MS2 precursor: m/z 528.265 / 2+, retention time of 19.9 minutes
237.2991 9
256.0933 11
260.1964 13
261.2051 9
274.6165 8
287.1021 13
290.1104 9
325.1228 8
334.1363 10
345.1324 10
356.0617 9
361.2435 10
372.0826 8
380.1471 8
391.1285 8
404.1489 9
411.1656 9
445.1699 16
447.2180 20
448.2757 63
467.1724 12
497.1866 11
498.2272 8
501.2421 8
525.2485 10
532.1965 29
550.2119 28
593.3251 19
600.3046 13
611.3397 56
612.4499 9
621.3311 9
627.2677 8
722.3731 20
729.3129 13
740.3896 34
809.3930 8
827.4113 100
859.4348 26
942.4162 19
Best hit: EVSEYSTIK - high, 99%
Modifications: none
Elemental formula: C46H74N10O18
Calculated monoisotopic mass: 1054.5183 Da
Matched intensity: 41%
Observed mass: 1054.515 Da
Labelled peaks: 260.1964 is y(2)+ | 361.2435 is y(3)+ | 448.2757 is y(4)+ | 611.3397 is y(5)+ | 827.4113 is y(7)+ | 593.3251 is y(5)-H2O+ | 722.3731 is y(6)-H2O+ | 380.1471 is int. SEY

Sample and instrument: Peptides were generated by digestion with trypsin. Spectrometer: timsTOF Pro.